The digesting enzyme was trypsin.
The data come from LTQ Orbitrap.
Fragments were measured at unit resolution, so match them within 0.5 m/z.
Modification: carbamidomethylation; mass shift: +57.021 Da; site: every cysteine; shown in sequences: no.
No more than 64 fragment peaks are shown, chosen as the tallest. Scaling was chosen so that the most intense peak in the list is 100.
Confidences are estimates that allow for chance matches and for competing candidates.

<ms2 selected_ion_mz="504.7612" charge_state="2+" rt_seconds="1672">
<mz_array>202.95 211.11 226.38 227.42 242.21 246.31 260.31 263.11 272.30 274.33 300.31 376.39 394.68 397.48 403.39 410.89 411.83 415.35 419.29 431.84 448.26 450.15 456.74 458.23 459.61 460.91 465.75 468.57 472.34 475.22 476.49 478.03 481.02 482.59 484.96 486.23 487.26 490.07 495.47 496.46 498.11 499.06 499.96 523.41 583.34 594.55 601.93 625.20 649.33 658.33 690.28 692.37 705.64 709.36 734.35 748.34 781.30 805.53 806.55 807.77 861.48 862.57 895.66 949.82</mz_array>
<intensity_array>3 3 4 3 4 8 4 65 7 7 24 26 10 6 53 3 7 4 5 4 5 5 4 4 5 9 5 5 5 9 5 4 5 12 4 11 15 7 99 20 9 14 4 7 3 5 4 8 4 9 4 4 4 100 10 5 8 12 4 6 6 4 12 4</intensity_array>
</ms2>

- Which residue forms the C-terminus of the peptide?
  Lysine (K).

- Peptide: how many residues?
  8 amino acid residues.

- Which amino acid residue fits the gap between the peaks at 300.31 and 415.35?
  Gap of 115.04 observed, consistent with residue mass 115.03 for aspartate (D).

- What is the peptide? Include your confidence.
  * IWDAYNVK - near certain, 99%

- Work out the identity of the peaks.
  246.31 -> y2, 523.41 -> y4, 594.55 -> y5, 709.36 -> y6, 895.66 -> y7, 300.31 -> b2, 415.35 -> b3, 486.23 -> b4, 649.33 -> b5, 272.30 -> a2, 495.47 -> prec-H2O 2+

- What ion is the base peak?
  The peak at m/z 709.36 comes from y6, that is, the last 6 residues (DAYNVK), charge 1+.

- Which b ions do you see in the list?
  b2, b3, b4 and b5.

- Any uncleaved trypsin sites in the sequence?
  There are none.

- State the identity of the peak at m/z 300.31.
  m/z 300.31: b2, the first 2 residues (IW), charge 1+.